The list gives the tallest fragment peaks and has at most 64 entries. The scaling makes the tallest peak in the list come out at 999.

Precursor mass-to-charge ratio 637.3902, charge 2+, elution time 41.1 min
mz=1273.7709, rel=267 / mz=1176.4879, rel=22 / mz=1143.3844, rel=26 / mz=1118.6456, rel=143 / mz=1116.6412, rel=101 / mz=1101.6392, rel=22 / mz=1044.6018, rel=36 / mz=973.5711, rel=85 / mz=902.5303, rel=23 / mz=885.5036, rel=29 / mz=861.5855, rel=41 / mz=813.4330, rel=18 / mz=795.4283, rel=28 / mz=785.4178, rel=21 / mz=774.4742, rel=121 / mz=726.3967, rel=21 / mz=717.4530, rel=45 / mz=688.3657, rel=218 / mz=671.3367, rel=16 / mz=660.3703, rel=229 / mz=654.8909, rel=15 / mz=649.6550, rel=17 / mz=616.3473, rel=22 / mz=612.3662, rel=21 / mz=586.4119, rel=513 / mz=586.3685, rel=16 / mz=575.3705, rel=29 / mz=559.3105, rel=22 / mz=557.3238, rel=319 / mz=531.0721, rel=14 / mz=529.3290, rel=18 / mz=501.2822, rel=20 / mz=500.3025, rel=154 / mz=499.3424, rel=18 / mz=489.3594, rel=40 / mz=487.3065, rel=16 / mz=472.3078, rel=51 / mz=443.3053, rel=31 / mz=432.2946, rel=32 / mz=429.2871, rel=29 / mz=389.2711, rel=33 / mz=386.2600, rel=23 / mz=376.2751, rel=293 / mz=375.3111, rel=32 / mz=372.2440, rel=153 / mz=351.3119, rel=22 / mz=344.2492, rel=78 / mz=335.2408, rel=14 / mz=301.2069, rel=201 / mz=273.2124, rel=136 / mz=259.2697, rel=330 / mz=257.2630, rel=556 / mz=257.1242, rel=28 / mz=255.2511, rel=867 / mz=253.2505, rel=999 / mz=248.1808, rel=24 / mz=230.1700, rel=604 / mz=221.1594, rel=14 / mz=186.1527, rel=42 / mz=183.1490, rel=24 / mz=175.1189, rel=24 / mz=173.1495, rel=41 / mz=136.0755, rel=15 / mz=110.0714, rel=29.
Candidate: [+229.1629]-AAQGMPLK[+229.1629]
P(correct): 99%
Lower-ranked matches: nothing close
Matched intensity: 49%
Order not fixed by the main ion series: none
Annotation: 230.1700 [intact tag] | 257.1242 [internal-AQG] | 273.2124 [a1] | 301.2069 [b1] | 344.2492 [a2] | 372.2440 [b2] | 376.2751 [y1] | 472.3078 [a3] | 489.3594 [y2] | 500.3025 [b3] | 529.3290 [a4] | 557.3238 [b4] | 586.4119 [y3] | 660.3703 [a5] | 671.3367 [b5-NH3] | 688.3657 [b5] | 717.4530 [y4] | 774.4742 [y5] | 785.4178 [b6] | 885.5036 [y6-NH3] | 902.5303 [y6] | 973.5711 [y7] | 1273.7709 [p]

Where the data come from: The analysed material came from Lathyrus oleraceus subsp. oleraceus. Protease used: trypsin. The instrument was Q Exactive.